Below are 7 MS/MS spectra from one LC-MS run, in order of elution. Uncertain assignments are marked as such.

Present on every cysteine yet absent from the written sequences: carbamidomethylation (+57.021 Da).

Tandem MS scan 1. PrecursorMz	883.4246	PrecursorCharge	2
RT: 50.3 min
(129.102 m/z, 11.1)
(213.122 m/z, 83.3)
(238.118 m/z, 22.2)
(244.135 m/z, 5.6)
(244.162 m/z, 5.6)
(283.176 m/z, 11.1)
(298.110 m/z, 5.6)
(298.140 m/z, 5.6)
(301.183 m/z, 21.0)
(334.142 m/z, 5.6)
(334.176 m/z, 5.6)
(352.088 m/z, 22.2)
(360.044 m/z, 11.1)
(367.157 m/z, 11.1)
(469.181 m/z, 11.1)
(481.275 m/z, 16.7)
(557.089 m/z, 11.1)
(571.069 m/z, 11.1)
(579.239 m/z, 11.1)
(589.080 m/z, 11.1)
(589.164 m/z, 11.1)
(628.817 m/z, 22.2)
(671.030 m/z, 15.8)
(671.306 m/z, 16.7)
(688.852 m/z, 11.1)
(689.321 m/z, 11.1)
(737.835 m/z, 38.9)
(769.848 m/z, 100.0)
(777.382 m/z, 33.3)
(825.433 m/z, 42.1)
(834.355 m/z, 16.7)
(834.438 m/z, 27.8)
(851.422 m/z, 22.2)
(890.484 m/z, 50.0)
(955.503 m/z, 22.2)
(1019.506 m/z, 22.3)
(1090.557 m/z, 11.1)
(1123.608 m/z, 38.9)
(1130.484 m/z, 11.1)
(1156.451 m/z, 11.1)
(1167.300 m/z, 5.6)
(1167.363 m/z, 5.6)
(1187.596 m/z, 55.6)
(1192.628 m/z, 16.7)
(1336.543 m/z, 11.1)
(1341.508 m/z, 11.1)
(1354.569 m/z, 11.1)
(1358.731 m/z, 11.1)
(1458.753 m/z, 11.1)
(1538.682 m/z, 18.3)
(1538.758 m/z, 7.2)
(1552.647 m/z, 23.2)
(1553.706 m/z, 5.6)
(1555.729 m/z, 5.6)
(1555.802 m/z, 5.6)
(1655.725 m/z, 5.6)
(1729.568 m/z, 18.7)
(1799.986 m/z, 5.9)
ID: VKPSS[+79.9663]PAELESLM[+15.9949]GPK
Certainty: probable
Intensity explained: 40%
Order not shown by the fragments: V1-K2, P3-S5, E8-L9, E10-M13, P15-K16
Explained peaks:
y1-18	129.102
y2	244.162
y3-18	283.176
internal PAE	298.140
y3	301.183
internal PSS[+79.9663]	352.088
b5-98	481.275
y12-98^2+	628.817
y14^2+	769.848
y7	777.382
precursor-98^2+	834.438
precursor-64^2+	851.422
y9-64	955.503
y9	1019.506
y10	1090.557
y11	1187.596
y14	1538.682

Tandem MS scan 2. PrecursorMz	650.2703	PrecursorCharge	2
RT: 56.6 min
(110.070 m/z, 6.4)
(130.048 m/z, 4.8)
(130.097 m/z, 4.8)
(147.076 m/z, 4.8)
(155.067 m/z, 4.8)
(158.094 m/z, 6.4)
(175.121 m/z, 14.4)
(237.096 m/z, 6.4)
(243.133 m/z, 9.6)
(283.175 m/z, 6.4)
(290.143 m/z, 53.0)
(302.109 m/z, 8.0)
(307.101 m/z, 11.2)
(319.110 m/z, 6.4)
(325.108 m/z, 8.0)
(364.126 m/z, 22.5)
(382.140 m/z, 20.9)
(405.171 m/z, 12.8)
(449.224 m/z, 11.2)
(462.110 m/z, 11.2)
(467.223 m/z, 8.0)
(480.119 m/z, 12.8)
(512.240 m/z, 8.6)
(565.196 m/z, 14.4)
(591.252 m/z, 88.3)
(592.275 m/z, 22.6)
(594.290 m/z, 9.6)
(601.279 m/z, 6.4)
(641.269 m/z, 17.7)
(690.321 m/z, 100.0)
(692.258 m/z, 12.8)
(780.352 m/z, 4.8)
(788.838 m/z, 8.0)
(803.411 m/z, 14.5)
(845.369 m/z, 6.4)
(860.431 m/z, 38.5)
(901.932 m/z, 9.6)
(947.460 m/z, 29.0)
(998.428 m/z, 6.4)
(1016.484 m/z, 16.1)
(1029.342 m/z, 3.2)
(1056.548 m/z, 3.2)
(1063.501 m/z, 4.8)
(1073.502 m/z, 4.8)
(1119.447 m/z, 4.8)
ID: QGS[+79.9663]SGIVWDDR
Certainty: probable
Intensity explained: 63%
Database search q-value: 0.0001
Order not shown by the fragments: Q1-S3
Explained peaks:
a2	158.094
y1	175.121
y2	290.143
y3	405.171
b5-17	480.119
b6-98	512.240
y4	591.252
precursor-98^2+	601.279
precursor-18^2+	641.269
y5	690.321
b7-17	692.258
y6	803.411
y7	860.431
y8	947.460
y9-98	1016.484
y10-98	1073.502

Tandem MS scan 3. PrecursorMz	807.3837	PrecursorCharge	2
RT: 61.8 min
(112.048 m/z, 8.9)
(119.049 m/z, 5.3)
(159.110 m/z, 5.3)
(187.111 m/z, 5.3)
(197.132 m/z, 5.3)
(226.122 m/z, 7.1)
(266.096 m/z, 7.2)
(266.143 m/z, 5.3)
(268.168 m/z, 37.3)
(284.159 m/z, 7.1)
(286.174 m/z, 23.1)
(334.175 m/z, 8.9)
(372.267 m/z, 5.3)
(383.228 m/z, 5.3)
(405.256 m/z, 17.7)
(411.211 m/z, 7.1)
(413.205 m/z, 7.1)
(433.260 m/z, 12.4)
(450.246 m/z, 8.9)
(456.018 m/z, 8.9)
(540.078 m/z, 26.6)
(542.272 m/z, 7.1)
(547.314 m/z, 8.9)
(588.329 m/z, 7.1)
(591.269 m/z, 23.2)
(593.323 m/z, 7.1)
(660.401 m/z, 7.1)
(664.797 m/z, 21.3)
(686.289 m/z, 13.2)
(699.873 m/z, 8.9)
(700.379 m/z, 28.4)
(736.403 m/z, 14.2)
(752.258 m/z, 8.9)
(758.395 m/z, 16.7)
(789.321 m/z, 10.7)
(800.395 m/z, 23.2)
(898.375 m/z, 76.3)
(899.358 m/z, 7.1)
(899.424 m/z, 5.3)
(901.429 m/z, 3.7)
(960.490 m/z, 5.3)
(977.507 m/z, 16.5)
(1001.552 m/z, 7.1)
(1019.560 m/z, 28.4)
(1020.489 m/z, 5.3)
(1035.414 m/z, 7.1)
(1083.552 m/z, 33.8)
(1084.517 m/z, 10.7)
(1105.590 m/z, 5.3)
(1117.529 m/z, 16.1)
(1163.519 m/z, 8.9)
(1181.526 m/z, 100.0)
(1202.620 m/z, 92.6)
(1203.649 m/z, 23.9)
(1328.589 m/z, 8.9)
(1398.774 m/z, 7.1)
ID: VSVFPSVPDM[+15.9949]S[+79.9663]PKK
Certainty: probable
Intensity explained: 50%
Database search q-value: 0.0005
Order not shown by the fragments: V1-S2, P5-V7, P8-D9, M10-S11, P12-K14
Explained peaks:
a2	159.110
b2	187.111
b3-18	268.168
internal PSV	284.159
b3	286.174
internal SVF	334.175
y3	372.267
y10-98^2+	542.272
y5-98	588.329
y10^2+	591.269
y11^2+	664.797
y5	686.289
precursor-98^2+	758.395
y7-98	800.395
y7	898.375
y10-98	1083.552
y10-64	1117.529
y10-18	1163.519
y10	1181.526
y11	1328.589

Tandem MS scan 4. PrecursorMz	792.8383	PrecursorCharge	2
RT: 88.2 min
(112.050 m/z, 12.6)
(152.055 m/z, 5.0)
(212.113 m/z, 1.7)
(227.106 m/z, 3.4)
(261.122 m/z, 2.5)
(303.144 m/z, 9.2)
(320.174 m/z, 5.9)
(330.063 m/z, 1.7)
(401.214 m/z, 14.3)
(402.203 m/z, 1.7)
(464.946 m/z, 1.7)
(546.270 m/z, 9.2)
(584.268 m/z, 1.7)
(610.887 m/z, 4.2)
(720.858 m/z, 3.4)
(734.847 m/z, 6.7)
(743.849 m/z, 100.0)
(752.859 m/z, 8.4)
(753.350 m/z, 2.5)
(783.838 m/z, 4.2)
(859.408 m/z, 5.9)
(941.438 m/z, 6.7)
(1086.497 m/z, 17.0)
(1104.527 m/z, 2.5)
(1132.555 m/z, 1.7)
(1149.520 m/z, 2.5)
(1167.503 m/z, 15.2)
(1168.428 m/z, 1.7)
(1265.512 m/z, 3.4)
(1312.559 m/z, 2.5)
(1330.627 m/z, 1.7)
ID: YRPEPSETGS[+79.9663]PER
Certainty: favoured
Next best: YRPEPSET[+79.9663]GSPER (outside chance)
Too few site-determining ions to place the modification firmly.
Explained peaks for the leading candidate:
internal PE	227.106
b2-17	303.144
b2	320.174
y3	401.214
b4	546.270
y11-98^2+	584.268
precursor-98^2+	743.849
precursor-18^2+	783.838
b7	859.408
y9-98	941.438
b10-98	1086.497
y11	1265.512

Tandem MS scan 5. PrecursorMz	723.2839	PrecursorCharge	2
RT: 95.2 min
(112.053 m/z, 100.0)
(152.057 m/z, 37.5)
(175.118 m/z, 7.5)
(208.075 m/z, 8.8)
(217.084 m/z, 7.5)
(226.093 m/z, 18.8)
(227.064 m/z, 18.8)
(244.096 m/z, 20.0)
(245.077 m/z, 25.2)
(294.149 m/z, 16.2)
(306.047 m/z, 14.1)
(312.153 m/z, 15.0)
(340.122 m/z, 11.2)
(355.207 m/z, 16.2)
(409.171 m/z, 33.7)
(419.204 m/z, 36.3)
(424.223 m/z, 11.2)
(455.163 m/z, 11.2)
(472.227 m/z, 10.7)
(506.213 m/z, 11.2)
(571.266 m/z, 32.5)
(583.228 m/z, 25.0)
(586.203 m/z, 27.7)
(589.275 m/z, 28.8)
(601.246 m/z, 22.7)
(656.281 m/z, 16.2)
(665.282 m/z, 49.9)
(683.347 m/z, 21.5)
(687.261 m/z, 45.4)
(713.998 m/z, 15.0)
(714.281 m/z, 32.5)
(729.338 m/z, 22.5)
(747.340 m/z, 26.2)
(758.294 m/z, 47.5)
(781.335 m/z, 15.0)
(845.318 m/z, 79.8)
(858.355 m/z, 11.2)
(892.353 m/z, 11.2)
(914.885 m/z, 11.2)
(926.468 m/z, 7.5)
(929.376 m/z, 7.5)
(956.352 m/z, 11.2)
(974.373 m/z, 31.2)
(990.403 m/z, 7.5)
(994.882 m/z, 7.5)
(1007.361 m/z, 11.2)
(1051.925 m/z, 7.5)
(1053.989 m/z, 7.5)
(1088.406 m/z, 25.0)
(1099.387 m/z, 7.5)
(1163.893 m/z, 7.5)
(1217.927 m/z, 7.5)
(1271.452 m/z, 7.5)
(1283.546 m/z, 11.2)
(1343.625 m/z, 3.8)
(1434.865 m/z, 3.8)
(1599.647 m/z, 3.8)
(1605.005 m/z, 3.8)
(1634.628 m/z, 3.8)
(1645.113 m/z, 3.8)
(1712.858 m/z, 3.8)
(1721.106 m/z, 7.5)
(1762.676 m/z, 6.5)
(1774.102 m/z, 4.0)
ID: EDLNESATS[+79.9663]PM[+15.9949]R
Certainty: secure
Intensity explained: 45%
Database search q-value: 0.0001
Order not shown by the fragments: E1-D2, P10-M11
Explained peaks:
y1	175.118
a2	217.084
b2-18	227.064
b2	245.077
y3-64	355.207
y3	419.204
b5-18	583.228
y4	586.203
y5-98	589.275
b5	601.246
y5	687.261
precursor-18^2+	714.281
y7-98	747.340
y6	758.294
y7	845.318
b9-98	929.376
y8-18	956.352
y8	974.373
y9	1088.406
b11	1271.452

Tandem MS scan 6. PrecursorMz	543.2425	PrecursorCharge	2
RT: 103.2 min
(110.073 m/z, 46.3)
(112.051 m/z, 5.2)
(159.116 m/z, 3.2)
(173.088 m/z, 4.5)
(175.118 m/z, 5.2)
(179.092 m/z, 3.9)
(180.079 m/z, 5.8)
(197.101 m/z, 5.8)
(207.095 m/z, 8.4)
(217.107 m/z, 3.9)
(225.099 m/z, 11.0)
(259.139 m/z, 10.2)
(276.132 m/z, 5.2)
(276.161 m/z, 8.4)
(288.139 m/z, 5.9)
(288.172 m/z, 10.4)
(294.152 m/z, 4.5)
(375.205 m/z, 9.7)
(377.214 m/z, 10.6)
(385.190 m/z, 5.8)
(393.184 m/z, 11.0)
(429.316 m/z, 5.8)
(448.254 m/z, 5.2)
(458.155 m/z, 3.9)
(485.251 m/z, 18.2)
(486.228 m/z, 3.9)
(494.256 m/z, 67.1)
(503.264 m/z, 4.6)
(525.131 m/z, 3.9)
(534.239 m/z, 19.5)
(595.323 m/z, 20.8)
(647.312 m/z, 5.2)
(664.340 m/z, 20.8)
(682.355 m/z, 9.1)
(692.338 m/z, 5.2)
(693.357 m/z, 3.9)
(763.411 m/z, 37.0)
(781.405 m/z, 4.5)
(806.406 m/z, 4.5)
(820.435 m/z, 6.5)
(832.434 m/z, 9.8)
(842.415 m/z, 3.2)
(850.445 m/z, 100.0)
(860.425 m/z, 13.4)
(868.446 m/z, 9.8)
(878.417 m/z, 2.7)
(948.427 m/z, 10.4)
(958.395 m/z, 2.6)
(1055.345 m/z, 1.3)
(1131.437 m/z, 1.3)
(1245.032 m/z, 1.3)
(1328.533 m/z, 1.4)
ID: HSVS[+79.9663]FATTR
Certainty: secure
Intensity explained: 66%
Order not shown by the fragments: V3-S4
Explained peaks:
imm. H	110.073
y1	175.118
a2	197.101
b2	225.099
y2-17	259.139
y2	276.161
y3	377.214
b4-98	393.184
y4	448.254
precursor-98^2+	494.256
precursor-18^2+	534.239
y5	595.323
y6-98	664.340
y7-98	763.411
y8-98	850.445
y8	948.427

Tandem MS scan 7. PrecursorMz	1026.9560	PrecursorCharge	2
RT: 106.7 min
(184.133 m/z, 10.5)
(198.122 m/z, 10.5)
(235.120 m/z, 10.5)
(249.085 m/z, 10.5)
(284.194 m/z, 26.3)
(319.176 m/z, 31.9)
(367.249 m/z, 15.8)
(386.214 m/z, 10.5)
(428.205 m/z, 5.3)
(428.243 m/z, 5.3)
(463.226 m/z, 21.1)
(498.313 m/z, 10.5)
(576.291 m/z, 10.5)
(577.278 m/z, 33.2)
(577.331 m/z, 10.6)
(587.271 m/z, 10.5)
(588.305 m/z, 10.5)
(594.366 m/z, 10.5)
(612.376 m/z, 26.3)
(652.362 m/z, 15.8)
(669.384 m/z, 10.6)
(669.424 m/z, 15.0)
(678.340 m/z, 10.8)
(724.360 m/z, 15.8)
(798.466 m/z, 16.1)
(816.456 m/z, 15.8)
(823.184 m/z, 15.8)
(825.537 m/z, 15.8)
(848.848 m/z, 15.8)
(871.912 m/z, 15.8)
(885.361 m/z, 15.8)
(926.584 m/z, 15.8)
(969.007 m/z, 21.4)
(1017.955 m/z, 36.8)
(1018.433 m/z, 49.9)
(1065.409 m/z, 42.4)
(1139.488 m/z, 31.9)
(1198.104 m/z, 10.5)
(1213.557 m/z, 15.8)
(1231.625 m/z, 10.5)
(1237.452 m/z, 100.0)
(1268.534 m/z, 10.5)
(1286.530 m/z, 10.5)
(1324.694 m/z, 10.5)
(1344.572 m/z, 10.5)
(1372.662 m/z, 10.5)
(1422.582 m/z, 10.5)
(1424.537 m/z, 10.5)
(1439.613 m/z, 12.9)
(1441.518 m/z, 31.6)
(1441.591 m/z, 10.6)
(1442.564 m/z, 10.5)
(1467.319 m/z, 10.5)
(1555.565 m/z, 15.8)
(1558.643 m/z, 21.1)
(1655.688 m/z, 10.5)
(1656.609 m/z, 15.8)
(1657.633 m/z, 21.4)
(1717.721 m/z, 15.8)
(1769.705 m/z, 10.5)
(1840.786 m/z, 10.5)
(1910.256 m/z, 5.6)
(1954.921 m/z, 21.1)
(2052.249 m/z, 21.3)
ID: VLALTNGFGDSSS[+79.9663]FNGSSGR
Certainty: uncertain
Next best: VLALTNGFGDSS[+79.9663]SFNGSSGR (outside chance); VLALTNGFGDS[+79.9663]SSFNGSSGR (outside chance)
Too few site-determining ions to place the modification firmly.
Explained peaks for the leading candidate:
b3	284.194
y3	319.176
y5	463.226
y6	577.278
b6-18	594.366
b6	612.376
b7-17	652.362
b7	669.384
b8-18	798.466
b8	816.456
y17^2+	885.361
precursor-18^2+	1017.955
precursor-17^2+	1018.433
y10	1065.409
y12-98	1139.488
y12	1237.452
y13-98	1286.530
y14-17	1424.537
y14	1441.518
y15	1555.565
y16-98	1558.643
y16	1656.609
b17-17	1717.721
y17	1769.705
y18	1840.786

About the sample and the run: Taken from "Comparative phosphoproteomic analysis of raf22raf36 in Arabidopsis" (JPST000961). Organism of origin: Arabidopsis thaliana. Phosphopeptide-enriched protein digests from Arabidopsis plants analysed by LC-MS/MS on a TripleTOF 5600. Digestion enzyme: trypsin. Spectra were acquired on TripleTOF 5600.